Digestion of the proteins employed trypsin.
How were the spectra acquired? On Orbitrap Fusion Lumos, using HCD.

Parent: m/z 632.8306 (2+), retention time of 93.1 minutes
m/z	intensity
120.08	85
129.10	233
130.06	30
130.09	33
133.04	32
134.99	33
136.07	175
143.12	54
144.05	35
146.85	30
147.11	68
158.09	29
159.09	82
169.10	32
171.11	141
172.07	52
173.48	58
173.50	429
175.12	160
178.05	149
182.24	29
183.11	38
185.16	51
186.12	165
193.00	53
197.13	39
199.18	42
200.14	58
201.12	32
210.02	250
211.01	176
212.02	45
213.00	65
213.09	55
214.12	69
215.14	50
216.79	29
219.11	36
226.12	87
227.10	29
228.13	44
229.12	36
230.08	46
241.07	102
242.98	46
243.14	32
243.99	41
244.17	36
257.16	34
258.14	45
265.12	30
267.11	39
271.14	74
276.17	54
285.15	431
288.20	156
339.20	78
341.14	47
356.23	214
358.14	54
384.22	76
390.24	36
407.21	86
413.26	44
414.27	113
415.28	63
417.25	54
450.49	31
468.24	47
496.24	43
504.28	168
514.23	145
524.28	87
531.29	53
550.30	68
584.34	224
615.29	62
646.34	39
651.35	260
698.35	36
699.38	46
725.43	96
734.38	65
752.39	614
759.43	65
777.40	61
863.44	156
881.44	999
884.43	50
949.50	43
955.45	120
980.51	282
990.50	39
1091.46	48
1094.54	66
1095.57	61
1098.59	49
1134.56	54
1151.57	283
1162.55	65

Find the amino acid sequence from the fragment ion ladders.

The precursor at m/z 632.8306 with charge 2+ has a neutral mass of 1263.647 Da.

Reading from the C-terminal end, the y series starts at water plus a proton (19.018):
y1 175.12: +156.10 = R
y2 288.20: +113.08 = L/I
y3 417.25: +129.05 = E
y4 504.28: +87.03 = S
y5 651.35: +147.07 = F
y6 752.39: +101.04 = T
y7 881.44: +129.05 = E
y8 980.51: +99.07 = V
y9 1094.54: +114.03 = N
y10 1151.57: +57.03 = G
The gap from the last y ion to the whole peptide (MH+) is 113.08, which corresponds to L/I

b series from the N-terminal end, starting value H+ (1.007):
b2 171.11: +170.10 = a gap consistent with A + V, or G + L/I
b3 285.15: +114.04 = N
b4 384.22: +99.07 = V

Match: IGNVETFSEIR, calculated mass 1263.646 Da. The steps do not tell L from I, so the letters chosen there are not shown by the ladders.

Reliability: 0.99
Interpreted peaks: y7 (881.44), y6 (752.39), b3 (285.15), y10 (1151.57), y8 (980.51), y5 (651.35), a4 (356.23), y4 (504.28), internal NV-CO (186.12), y1 (175.12), y2 (288.20), b2 (171.11), immonium F (120.08), b4 (384.22), internal GNV (271.14), internal NV (214.12), y9 (1094.54), y6-H2O (734.38), a2 (143.12), y3 (417.25), internal GN (172.07), b5-NH3 (496.24), internal VE (229.12), a3 (257.16), internal VE-CO (201.12), y1-NH3 (158.09)